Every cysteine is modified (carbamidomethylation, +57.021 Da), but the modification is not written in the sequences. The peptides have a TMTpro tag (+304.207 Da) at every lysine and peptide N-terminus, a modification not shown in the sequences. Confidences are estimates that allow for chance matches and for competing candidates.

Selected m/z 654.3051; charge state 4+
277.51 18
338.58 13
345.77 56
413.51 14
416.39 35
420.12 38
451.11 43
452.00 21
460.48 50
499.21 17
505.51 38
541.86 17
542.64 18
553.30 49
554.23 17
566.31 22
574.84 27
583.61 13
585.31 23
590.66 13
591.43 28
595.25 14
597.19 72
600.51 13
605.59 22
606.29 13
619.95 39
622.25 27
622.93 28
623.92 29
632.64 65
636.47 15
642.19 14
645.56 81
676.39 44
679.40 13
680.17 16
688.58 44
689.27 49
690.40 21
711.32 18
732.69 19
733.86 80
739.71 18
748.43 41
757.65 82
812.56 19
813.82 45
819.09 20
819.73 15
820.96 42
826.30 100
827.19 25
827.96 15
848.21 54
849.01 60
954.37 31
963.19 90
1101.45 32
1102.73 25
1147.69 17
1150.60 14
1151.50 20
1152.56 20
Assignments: 345.77 y5 2+ | 420.12 b1 | 505.51 y12 3+ | 553.30 y4 | 554.23 y4 isotope | 574.84 y9 2+ | 597.19 y14 3+ | 619.95 b7 2+ | 632.64 y10 2+ | 676.39 b8 2+ | 689.27 y11 2+ | 711.32 b3 | 733.86 b9 2+ or b15 3+ | 757.65 y12 2+ | 826.30 b4 | 827.19 b4 isotope | 848.21 b11 2+ | 963.19 b13 2+ | 1101.45 b6
Leading candidate: DYQDFQHLDNDNDHHQLR
Assignment confidence: confident
Modifications: only the fixed ones; Theoretical neutral mass: 2613.1917 Da; Precursor mass error: -0.2 ppm; Share of listed intensity explained: 47%; Bonds covered: 10 of 17; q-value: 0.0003; From protein: Asialoglycoprotein receptor 1 (Asgr1, P34927); Stretches of unproven order: Y2-Q3, F5-Q6, N10-D11, N12-D13, H15-R18

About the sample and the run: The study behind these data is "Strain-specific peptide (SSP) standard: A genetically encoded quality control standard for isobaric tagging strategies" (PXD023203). Organism(s): Mus musculus. Proteins were proteolysed with trypsin. The spectra come from Orbitrap Eclipse, and fragmentation was by CID. Fragment m/z values are accurate only to about 0.5.